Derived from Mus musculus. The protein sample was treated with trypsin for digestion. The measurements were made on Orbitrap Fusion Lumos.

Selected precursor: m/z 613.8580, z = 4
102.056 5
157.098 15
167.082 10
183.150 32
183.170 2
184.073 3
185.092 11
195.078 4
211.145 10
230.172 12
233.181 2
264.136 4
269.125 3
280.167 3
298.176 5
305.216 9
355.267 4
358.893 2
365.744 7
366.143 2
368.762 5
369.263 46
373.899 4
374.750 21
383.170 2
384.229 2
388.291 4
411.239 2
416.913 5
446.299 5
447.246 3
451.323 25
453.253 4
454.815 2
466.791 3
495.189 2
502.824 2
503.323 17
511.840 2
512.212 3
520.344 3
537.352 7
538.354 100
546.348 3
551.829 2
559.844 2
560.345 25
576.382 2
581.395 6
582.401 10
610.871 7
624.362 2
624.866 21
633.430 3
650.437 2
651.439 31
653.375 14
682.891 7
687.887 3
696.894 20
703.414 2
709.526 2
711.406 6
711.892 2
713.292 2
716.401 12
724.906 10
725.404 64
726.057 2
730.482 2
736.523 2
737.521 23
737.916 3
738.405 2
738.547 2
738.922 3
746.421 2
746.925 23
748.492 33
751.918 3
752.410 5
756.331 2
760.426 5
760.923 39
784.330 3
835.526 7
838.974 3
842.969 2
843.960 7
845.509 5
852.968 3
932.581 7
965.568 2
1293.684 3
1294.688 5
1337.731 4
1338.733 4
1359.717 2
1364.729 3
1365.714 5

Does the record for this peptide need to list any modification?
Yes, modified as follows: a TMTpro tag on the N-terminus, a TMTpro tag on K1 and a TMTpro tag on K16.

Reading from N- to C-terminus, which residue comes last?
K = lysine.

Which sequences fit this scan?
(tmtpro)-K(tmtpro)PGNNEGSGAPSPLSK(tmtpro)
Probability: 99%

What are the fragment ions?
102.056: imm. E, 157.098: int PS-CO, 167.082: int PS-H2O, 183.150: int PL-CO, 185.092: int PS, 211.145: int PL, 269.125: int PGN, 280.167: int SPL-H2O, 298.176: int SPL, 305.216: intact tag, 365.744: y4-H2O(2+), 369.263: b1(2+), 374.750: y4(2+), 383.170: int PGNN, 446.299: b3(2+), 451.323: y1, 466.791: y6(2+), 503.323: b4(2+), 512.212: int PGNNE, 520.344: y2-H2O, 538.354: y2, 551.829: b5-NH3(2+), 560.345: b5(2+), 624.866: b6(2+), 633.430: y3-H2O, 651.439: y3, 653.375: b7(2+), 687.887: b8-H2O(2+), 696.894: b8(2+), 709.526: a1, 716.401: b9-H2O(2+), 725.404: b9(2+), 730.482: y4-H2O, 737.521: b1, 748.492: y4, 751.918: b10-H2O(2+), 752.410: b10-NH3(2+), 760.923: b10(2+), 835.526: y5, 843.960: b12-H2O(2+), 852.968: b12(2+), 932.581: y6

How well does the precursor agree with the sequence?
A theoretical m/z of 613.8549 puts the error at +5.1 ppm.

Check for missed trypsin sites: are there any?
The peptide contains none.

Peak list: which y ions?
y1, y2, y3, y4, y5 and y6.

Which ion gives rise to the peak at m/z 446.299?
The ion at m/z 446.299 is b3(2+), corresponding to the first 3 residues (KPG), charge 2+.